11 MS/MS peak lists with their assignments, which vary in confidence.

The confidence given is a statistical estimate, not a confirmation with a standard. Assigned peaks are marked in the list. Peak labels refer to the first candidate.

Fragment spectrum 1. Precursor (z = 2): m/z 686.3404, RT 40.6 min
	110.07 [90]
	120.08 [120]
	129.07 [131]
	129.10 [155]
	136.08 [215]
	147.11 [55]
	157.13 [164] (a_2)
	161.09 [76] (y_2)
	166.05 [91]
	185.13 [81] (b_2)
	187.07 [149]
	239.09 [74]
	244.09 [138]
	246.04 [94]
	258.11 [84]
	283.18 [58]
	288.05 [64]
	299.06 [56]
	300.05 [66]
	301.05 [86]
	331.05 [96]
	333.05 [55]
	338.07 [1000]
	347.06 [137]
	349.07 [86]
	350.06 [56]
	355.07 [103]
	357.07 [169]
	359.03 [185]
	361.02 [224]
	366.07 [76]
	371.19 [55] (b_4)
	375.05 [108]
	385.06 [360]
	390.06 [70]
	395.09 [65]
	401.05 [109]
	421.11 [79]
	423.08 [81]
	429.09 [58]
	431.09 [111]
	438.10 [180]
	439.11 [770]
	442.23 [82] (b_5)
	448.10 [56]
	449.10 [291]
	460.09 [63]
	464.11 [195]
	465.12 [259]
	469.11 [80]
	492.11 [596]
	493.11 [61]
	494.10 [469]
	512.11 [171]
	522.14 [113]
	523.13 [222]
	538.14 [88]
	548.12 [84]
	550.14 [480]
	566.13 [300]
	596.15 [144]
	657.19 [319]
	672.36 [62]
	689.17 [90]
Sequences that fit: {"AIGEAINEGLGEGAA": "toss-up, 50%", "other": "toss-up, 50%"}

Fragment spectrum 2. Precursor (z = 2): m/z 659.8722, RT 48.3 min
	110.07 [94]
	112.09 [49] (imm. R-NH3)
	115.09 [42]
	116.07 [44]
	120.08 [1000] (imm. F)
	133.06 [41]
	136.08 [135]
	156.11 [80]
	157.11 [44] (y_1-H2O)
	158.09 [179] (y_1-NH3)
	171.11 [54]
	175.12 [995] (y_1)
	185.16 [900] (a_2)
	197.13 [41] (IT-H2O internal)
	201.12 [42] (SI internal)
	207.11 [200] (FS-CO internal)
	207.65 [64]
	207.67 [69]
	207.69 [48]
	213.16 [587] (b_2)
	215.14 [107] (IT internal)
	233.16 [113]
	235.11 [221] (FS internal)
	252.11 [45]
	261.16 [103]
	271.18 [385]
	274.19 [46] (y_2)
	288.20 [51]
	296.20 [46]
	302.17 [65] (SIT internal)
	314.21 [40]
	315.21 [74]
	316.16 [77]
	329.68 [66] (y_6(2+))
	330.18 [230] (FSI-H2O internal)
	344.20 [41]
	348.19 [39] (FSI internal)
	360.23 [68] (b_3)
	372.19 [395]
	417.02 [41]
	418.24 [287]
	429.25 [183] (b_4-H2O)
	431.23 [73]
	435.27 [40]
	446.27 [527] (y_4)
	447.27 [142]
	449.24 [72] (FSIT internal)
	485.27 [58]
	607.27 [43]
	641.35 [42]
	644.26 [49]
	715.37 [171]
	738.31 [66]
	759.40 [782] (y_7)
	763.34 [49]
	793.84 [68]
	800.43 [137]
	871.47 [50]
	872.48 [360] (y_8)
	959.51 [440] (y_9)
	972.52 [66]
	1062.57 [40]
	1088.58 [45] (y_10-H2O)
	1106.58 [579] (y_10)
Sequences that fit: {"LVFSITPDATVR": "near certain, 98%"}

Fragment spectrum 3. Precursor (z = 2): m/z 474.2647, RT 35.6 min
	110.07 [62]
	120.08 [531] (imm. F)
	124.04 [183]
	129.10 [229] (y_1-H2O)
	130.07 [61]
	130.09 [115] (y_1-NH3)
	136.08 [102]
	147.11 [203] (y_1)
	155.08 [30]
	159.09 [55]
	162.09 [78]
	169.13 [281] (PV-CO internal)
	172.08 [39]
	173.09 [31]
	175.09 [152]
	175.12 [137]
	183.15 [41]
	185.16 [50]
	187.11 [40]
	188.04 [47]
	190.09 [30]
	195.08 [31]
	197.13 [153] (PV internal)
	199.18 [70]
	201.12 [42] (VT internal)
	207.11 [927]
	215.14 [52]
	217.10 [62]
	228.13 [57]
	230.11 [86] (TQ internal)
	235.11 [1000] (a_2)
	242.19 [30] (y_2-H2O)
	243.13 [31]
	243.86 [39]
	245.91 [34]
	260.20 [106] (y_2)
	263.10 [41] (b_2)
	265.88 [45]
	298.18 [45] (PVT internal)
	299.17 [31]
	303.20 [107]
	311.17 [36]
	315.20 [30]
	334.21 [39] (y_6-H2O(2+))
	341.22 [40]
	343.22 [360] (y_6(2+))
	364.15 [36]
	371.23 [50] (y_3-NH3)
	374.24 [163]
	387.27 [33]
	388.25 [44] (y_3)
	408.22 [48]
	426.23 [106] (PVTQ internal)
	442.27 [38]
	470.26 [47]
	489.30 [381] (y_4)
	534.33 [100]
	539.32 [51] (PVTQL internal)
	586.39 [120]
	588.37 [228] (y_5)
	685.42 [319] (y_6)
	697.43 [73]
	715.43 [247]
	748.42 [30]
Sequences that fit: {"DFPVTQLK": "near certain, 98%"}

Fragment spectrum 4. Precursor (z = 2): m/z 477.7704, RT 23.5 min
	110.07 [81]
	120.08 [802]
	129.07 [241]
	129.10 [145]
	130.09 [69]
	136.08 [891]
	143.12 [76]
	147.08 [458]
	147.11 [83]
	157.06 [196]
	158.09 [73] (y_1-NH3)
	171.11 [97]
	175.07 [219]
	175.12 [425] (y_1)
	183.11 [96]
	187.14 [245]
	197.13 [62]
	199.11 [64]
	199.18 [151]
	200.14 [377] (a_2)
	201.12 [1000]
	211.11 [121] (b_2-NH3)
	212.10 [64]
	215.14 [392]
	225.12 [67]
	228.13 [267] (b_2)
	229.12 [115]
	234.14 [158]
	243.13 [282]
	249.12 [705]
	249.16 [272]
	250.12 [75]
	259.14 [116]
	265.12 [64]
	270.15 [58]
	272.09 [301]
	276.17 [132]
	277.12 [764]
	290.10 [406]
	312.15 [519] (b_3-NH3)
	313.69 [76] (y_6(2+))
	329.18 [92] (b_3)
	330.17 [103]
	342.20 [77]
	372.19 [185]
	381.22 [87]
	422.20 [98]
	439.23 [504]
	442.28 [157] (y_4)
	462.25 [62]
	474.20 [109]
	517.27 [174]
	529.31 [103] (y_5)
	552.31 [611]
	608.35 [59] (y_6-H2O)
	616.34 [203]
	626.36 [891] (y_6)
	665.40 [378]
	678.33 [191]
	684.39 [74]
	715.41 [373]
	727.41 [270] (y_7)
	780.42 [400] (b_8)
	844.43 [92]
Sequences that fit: {"NLTPSPIGR": "likely, 70%", "other": "long shot, 30%"}

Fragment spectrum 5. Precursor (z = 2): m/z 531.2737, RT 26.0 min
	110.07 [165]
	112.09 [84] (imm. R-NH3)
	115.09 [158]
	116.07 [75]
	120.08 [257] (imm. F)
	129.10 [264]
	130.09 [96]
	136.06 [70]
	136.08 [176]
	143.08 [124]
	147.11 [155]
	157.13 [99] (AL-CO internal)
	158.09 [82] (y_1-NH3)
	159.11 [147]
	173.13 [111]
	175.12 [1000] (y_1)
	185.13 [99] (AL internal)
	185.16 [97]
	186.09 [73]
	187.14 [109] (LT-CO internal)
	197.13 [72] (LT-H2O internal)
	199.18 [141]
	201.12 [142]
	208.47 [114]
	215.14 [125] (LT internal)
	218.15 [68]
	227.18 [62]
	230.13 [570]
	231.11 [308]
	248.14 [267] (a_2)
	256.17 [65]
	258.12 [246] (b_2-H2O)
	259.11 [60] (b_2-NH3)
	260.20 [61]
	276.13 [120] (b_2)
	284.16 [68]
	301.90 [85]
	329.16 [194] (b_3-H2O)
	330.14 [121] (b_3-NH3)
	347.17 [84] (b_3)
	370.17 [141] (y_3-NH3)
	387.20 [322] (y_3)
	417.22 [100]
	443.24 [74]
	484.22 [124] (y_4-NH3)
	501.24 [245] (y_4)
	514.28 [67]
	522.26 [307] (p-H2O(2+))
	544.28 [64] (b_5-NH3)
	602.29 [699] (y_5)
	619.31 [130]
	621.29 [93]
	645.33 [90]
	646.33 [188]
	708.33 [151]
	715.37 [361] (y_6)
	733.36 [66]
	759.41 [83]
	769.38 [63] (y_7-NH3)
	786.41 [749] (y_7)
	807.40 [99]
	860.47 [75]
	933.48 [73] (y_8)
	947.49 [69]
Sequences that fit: {"QFALTNPDR": "near certain, 99%"}

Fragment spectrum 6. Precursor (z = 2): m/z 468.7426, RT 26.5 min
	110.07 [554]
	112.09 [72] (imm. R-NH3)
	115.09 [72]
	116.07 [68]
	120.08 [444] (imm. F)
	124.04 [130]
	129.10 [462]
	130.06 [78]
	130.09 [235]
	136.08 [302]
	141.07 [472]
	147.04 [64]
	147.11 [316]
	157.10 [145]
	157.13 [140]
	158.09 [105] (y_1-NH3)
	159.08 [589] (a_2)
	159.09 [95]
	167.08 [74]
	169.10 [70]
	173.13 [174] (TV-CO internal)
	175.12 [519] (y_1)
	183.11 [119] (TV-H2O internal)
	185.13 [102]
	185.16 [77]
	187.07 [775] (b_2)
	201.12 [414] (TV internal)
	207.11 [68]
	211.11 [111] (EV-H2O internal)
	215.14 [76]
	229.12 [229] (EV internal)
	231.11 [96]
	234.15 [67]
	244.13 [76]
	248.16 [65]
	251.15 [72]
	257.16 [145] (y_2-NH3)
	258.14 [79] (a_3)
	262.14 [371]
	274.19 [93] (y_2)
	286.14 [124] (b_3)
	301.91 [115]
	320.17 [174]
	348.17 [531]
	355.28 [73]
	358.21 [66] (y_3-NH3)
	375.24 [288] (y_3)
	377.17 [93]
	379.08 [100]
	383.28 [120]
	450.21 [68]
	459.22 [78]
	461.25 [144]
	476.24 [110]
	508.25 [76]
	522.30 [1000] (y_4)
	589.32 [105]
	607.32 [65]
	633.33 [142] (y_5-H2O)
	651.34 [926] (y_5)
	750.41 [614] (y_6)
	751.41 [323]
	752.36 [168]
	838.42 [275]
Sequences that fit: {"GEVEFTVR": "very likely, 95%"}

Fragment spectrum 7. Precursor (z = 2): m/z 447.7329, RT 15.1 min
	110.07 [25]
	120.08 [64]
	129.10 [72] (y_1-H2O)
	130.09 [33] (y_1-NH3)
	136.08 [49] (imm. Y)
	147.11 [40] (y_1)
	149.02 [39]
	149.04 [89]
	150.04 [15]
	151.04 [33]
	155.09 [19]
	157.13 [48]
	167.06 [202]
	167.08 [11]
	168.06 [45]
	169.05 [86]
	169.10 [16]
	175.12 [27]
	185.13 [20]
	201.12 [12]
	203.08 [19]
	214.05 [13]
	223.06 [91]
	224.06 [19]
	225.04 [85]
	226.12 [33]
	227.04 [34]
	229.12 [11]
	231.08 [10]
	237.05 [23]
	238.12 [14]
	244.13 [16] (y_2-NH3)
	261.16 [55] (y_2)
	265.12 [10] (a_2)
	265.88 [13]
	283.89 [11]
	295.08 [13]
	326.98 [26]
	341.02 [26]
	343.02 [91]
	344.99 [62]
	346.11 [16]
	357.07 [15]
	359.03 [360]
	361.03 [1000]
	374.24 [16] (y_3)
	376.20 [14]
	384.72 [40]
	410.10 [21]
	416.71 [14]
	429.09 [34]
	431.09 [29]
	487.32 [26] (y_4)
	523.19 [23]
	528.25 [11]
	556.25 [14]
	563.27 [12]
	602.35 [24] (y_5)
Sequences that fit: {"YEDLLNK": "very likely, 85%", "other": "long shot, 15%"}

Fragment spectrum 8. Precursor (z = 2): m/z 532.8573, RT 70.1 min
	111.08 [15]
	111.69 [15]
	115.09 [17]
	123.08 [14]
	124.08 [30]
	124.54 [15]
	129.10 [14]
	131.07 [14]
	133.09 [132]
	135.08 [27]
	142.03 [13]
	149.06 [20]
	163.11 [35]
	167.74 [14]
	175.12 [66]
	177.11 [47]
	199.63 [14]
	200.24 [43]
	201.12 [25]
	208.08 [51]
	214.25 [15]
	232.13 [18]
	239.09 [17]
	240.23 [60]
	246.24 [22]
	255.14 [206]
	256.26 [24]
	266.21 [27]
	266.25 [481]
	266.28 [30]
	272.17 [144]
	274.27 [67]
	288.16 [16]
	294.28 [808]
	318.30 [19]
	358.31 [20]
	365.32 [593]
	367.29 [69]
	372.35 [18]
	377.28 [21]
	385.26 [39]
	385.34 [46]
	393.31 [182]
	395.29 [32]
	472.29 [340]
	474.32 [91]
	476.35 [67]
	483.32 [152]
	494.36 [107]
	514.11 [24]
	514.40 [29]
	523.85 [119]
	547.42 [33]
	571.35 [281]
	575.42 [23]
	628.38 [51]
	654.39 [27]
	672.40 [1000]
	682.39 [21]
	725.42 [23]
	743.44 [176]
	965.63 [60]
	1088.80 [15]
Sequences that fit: unknown

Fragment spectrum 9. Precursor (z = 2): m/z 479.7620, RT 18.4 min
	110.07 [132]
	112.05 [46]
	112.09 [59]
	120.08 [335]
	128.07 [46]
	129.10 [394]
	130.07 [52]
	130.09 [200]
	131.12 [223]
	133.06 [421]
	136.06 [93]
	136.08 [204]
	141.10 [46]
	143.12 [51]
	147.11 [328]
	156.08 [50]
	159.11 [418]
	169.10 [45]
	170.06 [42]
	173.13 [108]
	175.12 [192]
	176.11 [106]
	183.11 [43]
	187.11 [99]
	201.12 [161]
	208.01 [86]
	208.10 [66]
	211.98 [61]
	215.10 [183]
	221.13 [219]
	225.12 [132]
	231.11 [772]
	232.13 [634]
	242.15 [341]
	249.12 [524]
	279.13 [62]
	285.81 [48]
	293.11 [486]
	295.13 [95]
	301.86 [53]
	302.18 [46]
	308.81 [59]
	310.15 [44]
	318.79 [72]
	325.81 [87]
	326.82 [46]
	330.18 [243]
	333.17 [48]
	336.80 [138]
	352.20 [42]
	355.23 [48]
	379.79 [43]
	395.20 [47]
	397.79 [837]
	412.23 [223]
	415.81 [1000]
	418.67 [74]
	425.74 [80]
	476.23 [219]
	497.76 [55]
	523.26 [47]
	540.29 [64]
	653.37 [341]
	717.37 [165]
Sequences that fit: unidentified

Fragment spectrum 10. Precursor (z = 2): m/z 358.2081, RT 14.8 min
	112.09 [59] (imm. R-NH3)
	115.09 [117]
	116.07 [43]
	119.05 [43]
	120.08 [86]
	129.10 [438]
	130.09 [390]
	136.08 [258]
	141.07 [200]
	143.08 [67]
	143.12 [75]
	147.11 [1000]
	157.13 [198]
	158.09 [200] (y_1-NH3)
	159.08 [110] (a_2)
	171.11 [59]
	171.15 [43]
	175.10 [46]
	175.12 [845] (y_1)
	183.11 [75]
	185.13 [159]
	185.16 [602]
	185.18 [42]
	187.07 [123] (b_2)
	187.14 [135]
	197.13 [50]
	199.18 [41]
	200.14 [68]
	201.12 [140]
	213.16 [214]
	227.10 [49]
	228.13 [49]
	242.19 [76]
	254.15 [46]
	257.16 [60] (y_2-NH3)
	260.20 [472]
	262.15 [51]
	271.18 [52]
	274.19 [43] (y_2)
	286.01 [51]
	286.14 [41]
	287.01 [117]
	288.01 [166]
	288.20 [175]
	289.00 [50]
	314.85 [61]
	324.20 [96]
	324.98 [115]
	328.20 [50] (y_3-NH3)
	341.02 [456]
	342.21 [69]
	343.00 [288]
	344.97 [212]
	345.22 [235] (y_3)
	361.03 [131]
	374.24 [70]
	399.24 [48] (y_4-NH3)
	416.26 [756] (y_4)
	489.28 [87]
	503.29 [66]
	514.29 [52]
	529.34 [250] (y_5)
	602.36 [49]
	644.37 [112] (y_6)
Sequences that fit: {"ADIAAVR": "very likely, 95%"}

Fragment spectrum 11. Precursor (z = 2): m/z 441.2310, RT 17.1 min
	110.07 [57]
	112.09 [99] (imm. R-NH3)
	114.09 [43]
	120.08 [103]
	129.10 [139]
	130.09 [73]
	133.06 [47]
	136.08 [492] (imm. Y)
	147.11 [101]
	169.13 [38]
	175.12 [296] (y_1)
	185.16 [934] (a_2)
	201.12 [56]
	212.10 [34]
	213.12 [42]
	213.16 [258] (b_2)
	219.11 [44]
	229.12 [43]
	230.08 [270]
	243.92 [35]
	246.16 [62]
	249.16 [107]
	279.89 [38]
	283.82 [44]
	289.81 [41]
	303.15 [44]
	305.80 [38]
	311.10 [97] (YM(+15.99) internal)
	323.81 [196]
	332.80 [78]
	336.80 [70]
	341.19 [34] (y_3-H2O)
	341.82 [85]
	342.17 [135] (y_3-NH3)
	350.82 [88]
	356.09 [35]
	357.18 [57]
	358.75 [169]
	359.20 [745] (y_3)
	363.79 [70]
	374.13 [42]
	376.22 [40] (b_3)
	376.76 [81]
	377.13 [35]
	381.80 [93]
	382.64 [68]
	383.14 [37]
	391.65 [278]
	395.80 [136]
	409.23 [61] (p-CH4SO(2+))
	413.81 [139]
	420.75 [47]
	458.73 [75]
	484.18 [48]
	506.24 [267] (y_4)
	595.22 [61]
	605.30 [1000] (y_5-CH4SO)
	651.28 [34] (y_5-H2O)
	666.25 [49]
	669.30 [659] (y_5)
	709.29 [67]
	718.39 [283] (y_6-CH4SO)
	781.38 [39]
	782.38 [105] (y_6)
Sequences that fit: {"VLYM(+15.99)PSR": "very likely, 85%", "other": "long shot, 15%"}

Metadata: Enzymatic digestion was performed using trypsin. Spectra were acquired by HCD fragmentation; the instrument was Q Exactive.